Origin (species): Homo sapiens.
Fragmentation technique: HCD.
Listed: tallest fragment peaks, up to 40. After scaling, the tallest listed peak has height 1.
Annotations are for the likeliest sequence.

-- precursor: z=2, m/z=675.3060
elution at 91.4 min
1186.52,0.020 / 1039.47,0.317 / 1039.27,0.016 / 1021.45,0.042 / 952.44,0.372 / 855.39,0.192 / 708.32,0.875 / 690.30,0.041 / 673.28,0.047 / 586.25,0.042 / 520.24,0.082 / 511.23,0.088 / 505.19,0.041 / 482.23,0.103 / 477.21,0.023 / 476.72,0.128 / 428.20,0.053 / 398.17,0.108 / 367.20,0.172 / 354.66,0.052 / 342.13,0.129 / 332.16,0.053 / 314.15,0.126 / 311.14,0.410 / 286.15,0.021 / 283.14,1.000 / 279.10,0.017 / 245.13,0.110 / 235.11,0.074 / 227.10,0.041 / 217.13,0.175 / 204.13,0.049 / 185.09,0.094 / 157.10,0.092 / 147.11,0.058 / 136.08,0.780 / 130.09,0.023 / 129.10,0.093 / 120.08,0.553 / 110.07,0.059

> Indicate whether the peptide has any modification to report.
No reportable modification.

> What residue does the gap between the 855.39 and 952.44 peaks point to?
The gap equals 97.05 and corresponds to proline (P), which has a residue mass of 97.05.

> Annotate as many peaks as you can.
* 147.11 = y1 +K
* 204.13 = y2 +G
* 367.20 = y3 +Y
* 482.23 = y4 +D
* 708.32 = y6 +PE
* 354.66 = y6^2+
* 855.39 = y7 +F
* 428.20 = y7^2+
* 952.44 = y8 +P
* 476.72 = y8^2+
* 1039.47 = y9 +S
* 520.24 = y9^2+
* 311.14 = b2 +YF
* 398.17 = b3 +S
* 129.10 = y1-H2O
* 130.09 = y1-NH3
* 690.30 = y6-H2O
* 1021.45 = y9-H2O
* 511.23 = y9-H2O^2+
* 477.21 = b4-H2O
* 283.14 = a2
* 157.10 = int SP-CO
* 185.09 = int SP
* 217.13 = int PF-CO
* 227.10 = int PE
* 235.11 = int FS
* 245.13 = int PF
* 279.10 = int DY
* 314.15 = int FSP-H2O
* 332.16 = int FSP
* 342.13 = int PED
* 505.19 = int PEDY
* 586.25 = int PFPED
* 120.08 = F immonium
* 136.08 = Y immonium

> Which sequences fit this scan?
1. YFSPFPEDYGK [0.99]

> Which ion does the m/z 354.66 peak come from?
m/z: 354.66 | Ion: y6^2+ | Description: the last 6 residues (PEDYGK), charge 2+

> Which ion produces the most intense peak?
m/z 283.14 is due to a2, that is, the first 2 residues (YF), charge 1+, minus CO.